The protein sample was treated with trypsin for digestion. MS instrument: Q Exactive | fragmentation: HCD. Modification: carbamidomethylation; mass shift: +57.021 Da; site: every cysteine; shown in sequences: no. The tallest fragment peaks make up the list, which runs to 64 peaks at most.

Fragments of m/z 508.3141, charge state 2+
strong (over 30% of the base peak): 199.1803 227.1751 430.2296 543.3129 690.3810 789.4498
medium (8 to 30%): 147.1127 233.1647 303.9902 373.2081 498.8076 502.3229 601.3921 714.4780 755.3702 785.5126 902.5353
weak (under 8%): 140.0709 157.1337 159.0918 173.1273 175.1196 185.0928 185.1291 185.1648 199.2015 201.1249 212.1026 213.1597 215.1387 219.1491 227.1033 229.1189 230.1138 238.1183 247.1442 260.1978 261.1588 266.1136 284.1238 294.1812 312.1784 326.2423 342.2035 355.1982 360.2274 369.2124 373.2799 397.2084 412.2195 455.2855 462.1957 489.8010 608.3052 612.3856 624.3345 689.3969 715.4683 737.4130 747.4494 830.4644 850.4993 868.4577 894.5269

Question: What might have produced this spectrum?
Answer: LLVFLGPEK
Probability correct: 99%
Lower-ranked matches: n/a

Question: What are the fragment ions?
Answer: 147.1127 y1, 185.1648 int LV-CO, 199.1803 a2, 213.1597 int LV, 219.1491 int VF-CO, 227.1033 int PE, 227.1751 b2, 233.1647 int FL-CO, 247.1442 int VF, 261.1588 int FL, 266.1136 int GPE-H2O, 284.1238 int GPE, 326.2423 b3, 355.1982 y3-H2O, 360.2274 int LVF, 373.2081 y3, 397.2084 int LGPE, 412.2195 y4-H2O, 430.2296 y4, 543.3129 y5, 690.3810 y6, 789.4498 y7, 902.5353 y8
Likely also present: QTALVELLK/2 at m/z 507.81, with 230.1138 b2, 260.1978 y2, 373.2799 y3, 502.3229 y4, 601.3921 y5, 714.4780 y6, 785.5126 y7